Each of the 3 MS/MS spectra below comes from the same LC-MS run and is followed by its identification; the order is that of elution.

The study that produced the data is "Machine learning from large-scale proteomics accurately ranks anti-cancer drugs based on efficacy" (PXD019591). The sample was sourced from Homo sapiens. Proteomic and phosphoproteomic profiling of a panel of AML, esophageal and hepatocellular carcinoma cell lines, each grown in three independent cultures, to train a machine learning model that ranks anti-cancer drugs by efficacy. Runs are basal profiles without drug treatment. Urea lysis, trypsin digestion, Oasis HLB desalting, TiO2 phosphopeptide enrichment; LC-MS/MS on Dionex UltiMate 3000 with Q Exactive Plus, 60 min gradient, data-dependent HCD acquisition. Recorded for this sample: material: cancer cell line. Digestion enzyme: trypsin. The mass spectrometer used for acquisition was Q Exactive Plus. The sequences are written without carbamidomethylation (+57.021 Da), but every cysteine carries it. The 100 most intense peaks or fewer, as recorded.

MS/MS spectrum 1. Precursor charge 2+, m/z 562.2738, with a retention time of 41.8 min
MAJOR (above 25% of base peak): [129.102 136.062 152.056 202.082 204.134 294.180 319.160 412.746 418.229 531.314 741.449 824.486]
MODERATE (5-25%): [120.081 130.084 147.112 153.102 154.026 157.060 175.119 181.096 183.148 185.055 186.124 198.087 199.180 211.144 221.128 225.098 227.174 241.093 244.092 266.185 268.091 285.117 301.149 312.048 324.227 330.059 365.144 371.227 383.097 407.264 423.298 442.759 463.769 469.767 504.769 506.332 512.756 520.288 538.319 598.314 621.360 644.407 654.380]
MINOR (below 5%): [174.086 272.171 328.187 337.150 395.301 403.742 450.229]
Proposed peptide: SNT[+79.9663]PILVDGK - confident, 99%
Theoretical neutral mass: 1122.5322 Da
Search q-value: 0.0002
Protein's organism: Homo sapiens
Peak annotations:
- 129.10: y1-H2O+
- 130.08: y1-NH3+
- 147.11: y1+
- 174.09: a2+
- 183.15: internal PI-CO
- 185.06: b2-NH3+
- 186.12: y2-H2O+
- 199.18: internal IL-CO
- 202.08: b2+
- 204.13: y2+
- 211.14: internal PI
- 227.17: internal IL
- 285.12: b3-H3PO4+
- 301.15: y3-H2O+
- 319.16: y3+
- 324.23: internal PIL
- 328.19: internal LVD
- 371.23: y7++
- 383.10: b3+
- 412.75: y8-H3PO4++
- 418.23: y4+
- 423.30: internal PILV
- 469.77: y9-H3PO4++
- 531.31: y5+
- 538.32: internal PILVD
- 741.45: y7+
- 824.49: y8-H3PO4+

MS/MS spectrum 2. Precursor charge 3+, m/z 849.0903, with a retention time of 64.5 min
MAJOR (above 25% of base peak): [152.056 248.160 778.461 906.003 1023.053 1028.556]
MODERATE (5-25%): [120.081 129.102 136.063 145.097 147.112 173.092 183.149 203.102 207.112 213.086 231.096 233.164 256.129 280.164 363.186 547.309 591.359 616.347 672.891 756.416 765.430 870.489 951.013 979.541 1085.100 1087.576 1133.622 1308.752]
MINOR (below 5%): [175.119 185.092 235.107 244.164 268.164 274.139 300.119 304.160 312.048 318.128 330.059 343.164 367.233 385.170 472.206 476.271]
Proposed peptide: TATESFAS[+79.9663]DPILYRPVAVALDTK - confident, 99%
Theoretical neutral mass: 2544.2513 Da
Protein's organism: Homo sapiens
Peak annotations:
- 120.08: immonium F
- 129.10: y1-H2O+
- 145.10: a2+
- 147.11: y1+
- 173.09: b2+
- 185.09: internal DP-CO
- 203.10: internal TE-CO
- 207.11: internal SF-CO
- 213.09: internal DP
- 231.10: internal TE
- 235.11: internal SF
- 248.16: y2+
- 256.13: b3-H2O+
- 268.16: internal PVA
- 274.14: b3+
- 300.12: internal TES-H2O
- 318.13: internal TES
- 363.19: y3+
- 367.23: internal PVAV
- 385.17: b4-H2O+
- 472.21: b5-H2O+
- 476.27: y4+
- 547.31: y5+
- 778.46: y14++
- 870.49: y16-H3PO4++
- 906.00: y17-H3PO4++
- 979.54: y18-H3PO4++
- 1023.05: y19-H3PO4++
- 1087.58: y20-H3PO4++

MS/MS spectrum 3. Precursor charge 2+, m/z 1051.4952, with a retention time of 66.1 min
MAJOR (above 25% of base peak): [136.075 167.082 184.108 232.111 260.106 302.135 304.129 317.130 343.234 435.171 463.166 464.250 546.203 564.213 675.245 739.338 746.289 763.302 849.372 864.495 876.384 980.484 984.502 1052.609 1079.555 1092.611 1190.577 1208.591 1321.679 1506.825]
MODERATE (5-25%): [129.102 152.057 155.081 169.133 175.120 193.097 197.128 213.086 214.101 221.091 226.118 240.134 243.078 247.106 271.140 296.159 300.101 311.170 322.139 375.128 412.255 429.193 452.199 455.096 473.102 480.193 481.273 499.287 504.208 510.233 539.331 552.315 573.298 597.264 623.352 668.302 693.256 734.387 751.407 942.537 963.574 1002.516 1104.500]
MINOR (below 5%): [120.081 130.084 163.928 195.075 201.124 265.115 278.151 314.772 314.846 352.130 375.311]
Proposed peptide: QMGYTEAIEVIQAASS[+79.9663]PVK - confident, 99%
Theoretical neutral mass: 2100.9803 Da
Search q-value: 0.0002
Protein's organism: Homo sapiens
Peak annotations:
- 129.10: y1-H2O+
- 130.08: y1-NH3+
- 136.08: immonium Y
- 169.13: internal PV-CO
- 193.10: internal GY-CO
- 197.13: internal PV
- 221.09: internal GY
- 232.11: a2+
- 243.08: b2-NH3+
- 260.11: b2+
- 271.14: internal QAA
- 300.10: b3-NH3+
- 302.14: internal TEA
- 304.13: internal GYT-H2O
- 317.13: b3+
- 322.14: internal GYT
- 343.23: y3+
- 412.26: y4-H3PO4+
- 452.20: a4+
- 463.17: b4-NH3+
- 480.19: b4+
- 499.29: y5-H3PO4+
- 510.23: y4+
- 564.21: b5-NH3+
- 597.26: y5+
- 668.30: y6+
- 693.26: b6-NH3+
- 739.34: y7+
- 763.30: b7-H2O+
- 876.38: b8-H2O+
- 980.48: y9+
- 1002.52: parent-H3PO4++
- 1079.56: y10+
- 1104.50: b10-H2O+
- 1190.58: y11-H2O+
- 1208.59: y11+
- 1321.68: y12+